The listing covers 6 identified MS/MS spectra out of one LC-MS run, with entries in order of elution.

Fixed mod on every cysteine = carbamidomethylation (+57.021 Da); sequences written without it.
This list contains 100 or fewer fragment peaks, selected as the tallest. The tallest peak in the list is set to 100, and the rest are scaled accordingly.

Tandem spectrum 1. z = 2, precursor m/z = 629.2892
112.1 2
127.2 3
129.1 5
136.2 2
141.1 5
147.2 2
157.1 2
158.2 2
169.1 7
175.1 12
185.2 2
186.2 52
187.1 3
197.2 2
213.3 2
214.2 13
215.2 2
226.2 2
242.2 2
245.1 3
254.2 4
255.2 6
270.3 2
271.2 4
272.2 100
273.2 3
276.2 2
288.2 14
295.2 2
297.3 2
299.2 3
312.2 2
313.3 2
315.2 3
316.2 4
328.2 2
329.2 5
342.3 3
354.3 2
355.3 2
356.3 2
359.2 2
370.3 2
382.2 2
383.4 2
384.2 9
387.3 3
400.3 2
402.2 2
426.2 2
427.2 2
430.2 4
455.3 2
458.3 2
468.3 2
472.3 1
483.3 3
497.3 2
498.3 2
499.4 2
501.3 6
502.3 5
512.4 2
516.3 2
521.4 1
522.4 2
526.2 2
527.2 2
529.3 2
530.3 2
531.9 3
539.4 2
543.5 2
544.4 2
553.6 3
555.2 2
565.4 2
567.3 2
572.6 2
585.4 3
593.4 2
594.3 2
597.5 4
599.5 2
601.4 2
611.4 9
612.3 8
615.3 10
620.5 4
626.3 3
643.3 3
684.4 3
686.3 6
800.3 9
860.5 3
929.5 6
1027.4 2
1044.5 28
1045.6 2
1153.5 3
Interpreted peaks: 272.2 (y2); 186.2 (a2); 1044.5 (y9); 214.2 (b2); 175.1 (y1); 615.3 (y5); 800.3 (y7); 929.5 (y8); 255.2 (y2-17); 686.3 (y6); 329.2 (b3); 502.3 (y4); 430.2 (a4); 254.2 (y2-18); 387.3 (y3); 643.3 (b6); 626.3 (b6-17); 197.2 (b2-17); 458.3 (b4); 1045.6 (y9 iso1); 157.1 (y1-18); 1027.4 (y9-17); 312.2 (b3-17)
Interpretation: NVDENAIDDPR
Assignment confidence: almost certain
Theoretical neutral mass: 1256.5633 Da
Mass error: +0.4 ppm
Share of listed intensity explained: 57%
Precursor neutral mass: 1256.564 Da

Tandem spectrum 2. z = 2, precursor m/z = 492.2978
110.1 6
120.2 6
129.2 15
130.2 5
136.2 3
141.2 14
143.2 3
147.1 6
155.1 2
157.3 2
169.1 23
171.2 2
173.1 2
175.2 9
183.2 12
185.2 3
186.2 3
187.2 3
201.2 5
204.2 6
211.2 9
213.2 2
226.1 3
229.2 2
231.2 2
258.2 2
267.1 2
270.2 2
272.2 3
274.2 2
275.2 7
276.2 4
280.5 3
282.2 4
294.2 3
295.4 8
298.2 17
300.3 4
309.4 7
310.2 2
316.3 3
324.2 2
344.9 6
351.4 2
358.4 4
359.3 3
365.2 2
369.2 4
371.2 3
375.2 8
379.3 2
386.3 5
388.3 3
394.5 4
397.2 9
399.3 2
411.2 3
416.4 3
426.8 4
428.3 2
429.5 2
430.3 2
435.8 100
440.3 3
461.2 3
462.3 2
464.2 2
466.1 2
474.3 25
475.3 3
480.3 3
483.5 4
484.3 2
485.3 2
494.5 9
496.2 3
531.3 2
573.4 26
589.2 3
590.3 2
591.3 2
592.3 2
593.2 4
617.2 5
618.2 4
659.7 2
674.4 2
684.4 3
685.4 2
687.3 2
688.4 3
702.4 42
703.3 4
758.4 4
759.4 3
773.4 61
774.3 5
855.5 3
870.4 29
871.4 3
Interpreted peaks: 435.8 (y8^2); 773.4 (y7); 702.4 (y6); 870.4 (y8); 573.4 (y5); 474.3 (y4); 183.2 (a2); 211.2 (b2); 175.2 (y1); 375.2 (y3); 774.3 (y7 iso1); 703.3 (y6 iso1); 282.2 (b3); 411.2 (b4); 475.3 (y4 iso1); 871.4 (y8 iso1); 684.4 (y6-18); 591.3 (b6-18); 274.2 (y2)
Interpretation: IPAEVVTVR
Assignment confidence: almost certain
Theoretical neutral mass: 982.5811 Da
Mass error: -0.1 ppm
Share of listed intensity explained: 51%
Precursor neutral mass: 982.581 Da

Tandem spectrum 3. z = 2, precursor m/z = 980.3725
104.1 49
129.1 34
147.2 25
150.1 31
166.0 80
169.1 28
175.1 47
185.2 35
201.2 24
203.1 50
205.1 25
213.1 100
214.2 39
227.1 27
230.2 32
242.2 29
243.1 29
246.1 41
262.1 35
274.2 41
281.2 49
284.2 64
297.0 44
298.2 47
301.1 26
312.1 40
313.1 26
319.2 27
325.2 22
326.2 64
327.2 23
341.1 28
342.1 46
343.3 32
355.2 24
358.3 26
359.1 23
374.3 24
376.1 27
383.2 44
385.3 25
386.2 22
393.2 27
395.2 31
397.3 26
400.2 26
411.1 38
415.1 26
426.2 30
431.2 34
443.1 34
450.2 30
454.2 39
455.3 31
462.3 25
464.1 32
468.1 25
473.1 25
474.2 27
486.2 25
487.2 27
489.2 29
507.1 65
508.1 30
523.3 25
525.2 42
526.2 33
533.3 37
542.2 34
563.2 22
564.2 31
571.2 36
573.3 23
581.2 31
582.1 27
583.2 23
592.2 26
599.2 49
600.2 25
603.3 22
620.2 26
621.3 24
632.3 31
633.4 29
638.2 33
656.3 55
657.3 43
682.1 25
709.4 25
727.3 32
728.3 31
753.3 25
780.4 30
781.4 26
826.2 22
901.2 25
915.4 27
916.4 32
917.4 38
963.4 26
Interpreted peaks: 656.3 (b7); 203.1 (b2); 599.2 (b6); 104.1 (imm. M); 281.2 (y2); 175.1 (a2); 274.2 (b3); 246.1 (a3); 727.3 (b8); 150.1 (y1); 395.2 (y4); 780.4 (b9-18); 901.2 (y10); 709.4 (b8-18); 600.2 (b6 iso1); 486.2 (b5); 583.2 (y6)
Interpretation: SDAPDLGAAGGM(ox)GGM(ox)GGMGGMM
Assignment confidence: highly likely
Alternative assignments: SDAPDLGAAGGMGGMGGM(ox)GGM(ox)M (less likely)
Theoretical neutral mass: 1958.7301 Da
Mass error: +0.2 ppm
Share of listed intensity explained: 19%
Precursor neutral mass: 1958.730 Da

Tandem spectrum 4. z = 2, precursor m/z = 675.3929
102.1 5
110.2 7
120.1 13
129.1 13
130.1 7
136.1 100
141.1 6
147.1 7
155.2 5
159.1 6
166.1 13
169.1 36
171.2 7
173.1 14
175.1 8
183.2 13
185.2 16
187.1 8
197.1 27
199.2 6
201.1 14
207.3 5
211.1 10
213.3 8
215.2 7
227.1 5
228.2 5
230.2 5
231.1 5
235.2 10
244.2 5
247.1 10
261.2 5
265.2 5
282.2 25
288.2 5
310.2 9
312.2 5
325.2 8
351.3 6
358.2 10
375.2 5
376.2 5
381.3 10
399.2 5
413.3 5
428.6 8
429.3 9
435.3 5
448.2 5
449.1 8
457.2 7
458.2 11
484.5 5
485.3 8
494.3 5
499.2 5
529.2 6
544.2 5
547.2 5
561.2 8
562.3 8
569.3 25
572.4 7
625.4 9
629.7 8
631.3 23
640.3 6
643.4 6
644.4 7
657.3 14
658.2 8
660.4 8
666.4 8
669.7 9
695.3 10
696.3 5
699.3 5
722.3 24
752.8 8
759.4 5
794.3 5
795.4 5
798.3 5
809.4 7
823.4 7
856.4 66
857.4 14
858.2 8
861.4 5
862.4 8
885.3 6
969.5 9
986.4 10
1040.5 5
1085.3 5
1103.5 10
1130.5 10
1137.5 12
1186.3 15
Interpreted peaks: 856.4 (y8); 282.2 (a3); 569.3 (y11^2); 185.2 (a2); 857.4 (y8 iso1); 1137.5 (y11); 458.2 (y4); 381.3 (b4); 310.2 (b3); 969.5 (y9); 175.1 (y1); 428.6 (y8^2); 666.4 (precursor-18^2); 213.3 (b2); 644.4 (y6); 494.3 (b5); 288.2 (y2); 1040.5 (y10)
Interpretation: VLPALPDADIGLR
Assignment confidence: almost certain
Theoretical neutral mass: 1348.7715 Da
Mass error: -0.2 ppm
Share of listed intensity explained: 24%
Precursor neutral mass: 1348.771 Da

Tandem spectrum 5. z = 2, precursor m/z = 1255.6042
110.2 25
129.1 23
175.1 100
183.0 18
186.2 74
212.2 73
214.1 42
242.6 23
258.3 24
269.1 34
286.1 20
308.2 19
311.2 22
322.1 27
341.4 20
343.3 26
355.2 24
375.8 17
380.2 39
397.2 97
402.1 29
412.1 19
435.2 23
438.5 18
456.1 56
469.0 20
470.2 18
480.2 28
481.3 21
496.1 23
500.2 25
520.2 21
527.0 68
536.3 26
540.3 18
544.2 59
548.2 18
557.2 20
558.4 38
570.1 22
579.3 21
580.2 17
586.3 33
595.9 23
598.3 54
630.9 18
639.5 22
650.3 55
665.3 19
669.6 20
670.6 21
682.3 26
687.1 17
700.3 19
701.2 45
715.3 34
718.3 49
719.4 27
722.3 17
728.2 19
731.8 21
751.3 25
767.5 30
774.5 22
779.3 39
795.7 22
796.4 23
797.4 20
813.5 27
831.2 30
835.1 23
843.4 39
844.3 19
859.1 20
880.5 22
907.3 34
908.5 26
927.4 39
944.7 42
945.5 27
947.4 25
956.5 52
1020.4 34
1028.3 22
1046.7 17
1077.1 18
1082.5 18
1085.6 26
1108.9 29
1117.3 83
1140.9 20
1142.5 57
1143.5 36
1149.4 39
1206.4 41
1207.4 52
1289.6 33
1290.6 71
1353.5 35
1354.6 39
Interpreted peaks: 175.1 (y1); 397.2 (a4); 186.2 (a2); 650.3 (y5); 214.1 (b2); 1206.4 (y10); 1149.4 (y9 or y20^2); 779.3 (y6); 1353.5 (y11); 1020.4 (y8); 907.3 (y7); 322.1 (y2); 536.3 (y4); 435.2 (y3); 311.2 (b3); 844.3 (b8)
Interpretation: NVPNGQM(ox)SSLIFGELQENTLM(ox)R
Assignment confidence: highly likely
Theoretical neutral mass: 2509.1941 Da
Mass error: -0.1 ppm
Share of listed intensity explained: 22%
Precursor neutral mass: 2509.194 Da

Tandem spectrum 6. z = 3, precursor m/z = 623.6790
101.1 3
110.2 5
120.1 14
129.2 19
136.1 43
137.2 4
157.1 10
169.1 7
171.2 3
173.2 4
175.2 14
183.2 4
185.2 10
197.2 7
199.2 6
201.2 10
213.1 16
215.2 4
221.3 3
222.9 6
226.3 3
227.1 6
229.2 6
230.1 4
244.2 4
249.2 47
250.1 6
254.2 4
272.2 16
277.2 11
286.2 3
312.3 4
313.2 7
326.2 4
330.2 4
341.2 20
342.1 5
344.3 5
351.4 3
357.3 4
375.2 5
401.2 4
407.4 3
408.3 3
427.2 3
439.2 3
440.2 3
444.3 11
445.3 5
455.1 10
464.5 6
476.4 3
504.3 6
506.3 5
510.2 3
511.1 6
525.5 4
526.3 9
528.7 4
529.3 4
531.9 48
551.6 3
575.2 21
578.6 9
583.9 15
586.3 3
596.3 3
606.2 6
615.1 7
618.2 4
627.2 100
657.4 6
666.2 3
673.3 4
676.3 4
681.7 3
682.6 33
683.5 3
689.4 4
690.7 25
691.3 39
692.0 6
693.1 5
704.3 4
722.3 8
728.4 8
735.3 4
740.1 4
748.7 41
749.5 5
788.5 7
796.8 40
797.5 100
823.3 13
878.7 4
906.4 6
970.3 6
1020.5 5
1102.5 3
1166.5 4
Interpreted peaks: 627.2 (y11^2); 531.9 (y14^3); 249.2 (a2); 136.1 (imm. Y); 748.7 (y13^2); 796.8 (y14^2); 691.3 (y12^2); 175.2 (y1); 444.3 (y3); 277.2 (b2); 157.1 (y1-18); 578.6 (y10^2)
Interpretation: LYPDQPVEILAADLRR
Assignment confidence: almost certain
Theoretical neutral mass: 1868.0156 Da
Mass error: -0.2 ppm
Share of listed intensity explained: 38%
Precursor neutral mass: 1868.015 Da

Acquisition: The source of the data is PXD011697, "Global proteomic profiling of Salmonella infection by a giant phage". Sample from Salmonella phage SPN3US. The digest was prepared with trypsin. Instrument: Orbitrap Fusion Lumos. Expect fragment mass errors of up to 0.5 m/z.